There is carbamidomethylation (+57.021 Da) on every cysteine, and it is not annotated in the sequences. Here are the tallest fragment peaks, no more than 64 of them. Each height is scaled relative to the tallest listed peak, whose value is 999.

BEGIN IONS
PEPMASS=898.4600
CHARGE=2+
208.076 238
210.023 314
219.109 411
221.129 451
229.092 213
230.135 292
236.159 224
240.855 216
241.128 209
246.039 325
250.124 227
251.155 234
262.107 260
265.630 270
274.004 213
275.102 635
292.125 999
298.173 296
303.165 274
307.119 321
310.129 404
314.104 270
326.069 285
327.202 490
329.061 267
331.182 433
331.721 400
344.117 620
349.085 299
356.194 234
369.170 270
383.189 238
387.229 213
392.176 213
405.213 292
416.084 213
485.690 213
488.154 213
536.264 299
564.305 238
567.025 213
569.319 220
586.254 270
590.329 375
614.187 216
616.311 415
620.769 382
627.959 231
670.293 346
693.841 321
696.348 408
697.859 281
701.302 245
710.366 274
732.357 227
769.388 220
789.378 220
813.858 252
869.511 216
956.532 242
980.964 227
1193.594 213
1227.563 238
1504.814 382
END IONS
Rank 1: YQLPTEQEIAAYIEK
How sure: fairly confident, 90%
PTMs: none
Formula: C82H126N18O27
Calculated monoisotopic mass: 1794.9040 Da
Share of listed intensity explained: 16%
Bond coverage: 4 of 14
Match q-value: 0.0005
Source protein: Small ribosomal subunit protein mS47 (EHD3, P28817)
Location: 432-446
Measured neutral mass: 1794.905 Da
Stretches of unproven order: Y1-Q2, P4-T5, Q7-K15
Peak identities: b2 (292.13), b2-NH3 (275.10), y12++ (696.35), y13 (1504.81), b3 (405.21), b6 (732.36), y10 (1193.59)

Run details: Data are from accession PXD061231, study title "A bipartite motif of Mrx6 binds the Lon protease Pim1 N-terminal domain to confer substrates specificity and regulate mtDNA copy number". Sample origin: Saccharomyces cerevisiae. Proteolysis was carried out with trypsin. Spectra were acquired on impact II. Fragment peaks have been charge-reduced to 1+ wherever their charge could be determined.